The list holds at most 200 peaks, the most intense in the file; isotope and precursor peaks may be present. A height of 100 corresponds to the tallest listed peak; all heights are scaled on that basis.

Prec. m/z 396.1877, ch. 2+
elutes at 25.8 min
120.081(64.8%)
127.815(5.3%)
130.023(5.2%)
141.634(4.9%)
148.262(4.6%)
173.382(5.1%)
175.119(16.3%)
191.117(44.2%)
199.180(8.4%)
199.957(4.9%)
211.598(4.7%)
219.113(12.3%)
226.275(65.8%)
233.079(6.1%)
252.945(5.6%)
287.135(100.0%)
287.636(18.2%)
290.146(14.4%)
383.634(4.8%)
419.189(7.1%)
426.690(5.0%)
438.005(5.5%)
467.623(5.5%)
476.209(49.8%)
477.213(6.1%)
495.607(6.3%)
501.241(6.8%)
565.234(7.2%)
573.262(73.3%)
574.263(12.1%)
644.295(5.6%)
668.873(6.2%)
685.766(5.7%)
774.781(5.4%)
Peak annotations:
175.119  y1
290.146  y2
419.189  y3
476.209  y4
573.262  y5
287.135  y5 2+
644.295  y6
219.113  b2
191.117  a2
120.081  immonium F
287.636  y5 2+ isotope
477.213  y4 isotope
574.263  y5 isotope
Putative peptide: FAPGEDR
Estimated probability: 99%
Calculated mass: 790.3610 Da
Precursor mass error: -0.2 ppm
Intensity explained: 70%
Protein's organism: Chlamydomonas reinhardtii
Stretches of unproven order: none

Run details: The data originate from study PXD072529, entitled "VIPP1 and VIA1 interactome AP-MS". The study's record names Synechocystis sp. PCC 6803 and Chlamydomonas reinhardtii. Digitonin lysis, anti-VIPP1 (Protein A Dynabeads) or anti-FLAG M2 immunoprecipitation, SDS-PAGE, in-gel reduction, alkylation and trypsin digestion; nano-LC C18 with Orbitrap Exploris 480 FAIMS DDA or Orbitrap Astral DIA. The peptides come from proteins digested with trypsin. Fragmentation was done with HCD.